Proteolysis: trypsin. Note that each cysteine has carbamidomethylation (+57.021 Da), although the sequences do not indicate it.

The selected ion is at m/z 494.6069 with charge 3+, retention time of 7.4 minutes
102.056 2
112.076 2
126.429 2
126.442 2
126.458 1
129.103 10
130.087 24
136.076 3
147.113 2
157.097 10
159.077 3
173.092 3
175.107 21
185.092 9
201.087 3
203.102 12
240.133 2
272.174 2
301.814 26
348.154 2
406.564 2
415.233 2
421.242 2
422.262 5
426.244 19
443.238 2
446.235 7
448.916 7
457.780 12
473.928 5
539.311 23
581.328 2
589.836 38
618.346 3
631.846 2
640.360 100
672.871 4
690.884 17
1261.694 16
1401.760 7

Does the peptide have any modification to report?
No reportable modification.

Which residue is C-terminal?
R (arginine).

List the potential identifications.
TTTTYALKRPSSR (confidence 99%)

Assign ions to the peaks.
136.08 -> imm Y | 175.11 -> a2 | 185.09 -> b2-18 | 203.10 -> b2 | 422.26 -> y7(2+) | 446.24 -> y4 | 457.78 -> y8(2+) | 539.31 -> y9(2+) | 581.33 -> y10-17(2+) | 589.84 -> y10(2+) | 631.85 -> y11-17(2+) | 640.36 -> y11(2+) | 690.88 -> y12(2+) | 1261.69 -> y11-18

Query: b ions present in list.
b2.

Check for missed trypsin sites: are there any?
Yes: after K8 (1 in all).

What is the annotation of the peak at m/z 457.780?
That peak, m/z 457.780, is y8(2+): the last 8 residues (ALKRPSSR), charge 2+.